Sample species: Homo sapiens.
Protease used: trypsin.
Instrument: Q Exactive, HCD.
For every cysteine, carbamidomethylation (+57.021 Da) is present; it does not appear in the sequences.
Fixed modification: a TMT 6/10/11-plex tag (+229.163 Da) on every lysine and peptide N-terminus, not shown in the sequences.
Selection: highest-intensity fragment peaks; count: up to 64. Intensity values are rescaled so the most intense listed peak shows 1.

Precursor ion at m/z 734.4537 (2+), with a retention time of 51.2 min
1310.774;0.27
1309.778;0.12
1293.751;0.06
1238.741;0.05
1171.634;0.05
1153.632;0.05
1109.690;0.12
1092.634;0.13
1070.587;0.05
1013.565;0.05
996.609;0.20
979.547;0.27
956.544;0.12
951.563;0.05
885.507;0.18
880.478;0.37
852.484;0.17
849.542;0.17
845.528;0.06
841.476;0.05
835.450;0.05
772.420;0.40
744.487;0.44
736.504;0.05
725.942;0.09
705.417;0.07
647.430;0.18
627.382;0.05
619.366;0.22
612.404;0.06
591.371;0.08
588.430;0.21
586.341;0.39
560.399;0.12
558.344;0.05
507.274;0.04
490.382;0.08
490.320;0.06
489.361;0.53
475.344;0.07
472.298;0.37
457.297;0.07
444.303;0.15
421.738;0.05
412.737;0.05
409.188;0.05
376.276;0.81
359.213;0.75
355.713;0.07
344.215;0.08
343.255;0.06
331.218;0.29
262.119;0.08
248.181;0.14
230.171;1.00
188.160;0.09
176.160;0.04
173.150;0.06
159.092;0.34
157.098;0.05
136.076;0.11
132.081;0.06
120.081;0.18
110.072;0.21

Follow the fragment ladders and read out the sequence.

From precursor m/z 734.4537 and charge 2+, the neutral mass comes to 1466.893 Da.

y ladder, starting at 19.018 for water plus a proton, read from the C-terminus:
y1 376.276: +357.258 = K(+229.16)
y2 489.361: +113.085 = L/I
y3 588.430: +99.069 = V
y5 849.542: +261.112 = a gap consistent with F + N
y6 996.609: +147.067 = F
y7 1109.690: +113.081 = L/I
Interval from the last y ion to the full peptide (MH+): 358.21 = E with the terminal +229.16

The b-ion series, read from the N-terminus, with a start of 1.007 (one proton):
b1 359.213: +358.206 = E with the terminal +229.16
b2 472.298: +113.085 = L/I
b3 619.366: +147.068 = F
b5 880.478: +261.112 = a gap consistent with F + N
b6 979.547: +99.069 = V
b7 1092.634: +113.087 = L/I
Going from the last b ion to the whole peptide (MH+ minus water): 357.26 = K(+229.16)

Sequence with mass gaps: ELF{261.112}VLK. Read L as L or I.

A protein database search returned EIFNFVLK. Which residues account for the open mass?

261.112 Da is NF, whose residues add up to 261.111.
Total: 1466.890 Da calculated, 1466.893 Da from the precursor.

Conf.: near certain, 99%
Fragment ions:
ion	m/z
y1 +K	376.276
y2 +L	489.361
y3 +V	588.430
y5 +NF	849.542
y6 +F	996.609
y7 +I	1109.690
b1 +E	359.213
b2 +I	472.298
b3 +F	619.366
b5 +NF	880.478
b6 +V	979.547
b7 +L	1092.634
a1	331.218
a2	444.303
a3	591.371
a5	852.484
prec-NH3²⁺	725.942
int FN	262.119
int FNF	409.188
imm F	120.081
cleaved tag	230.171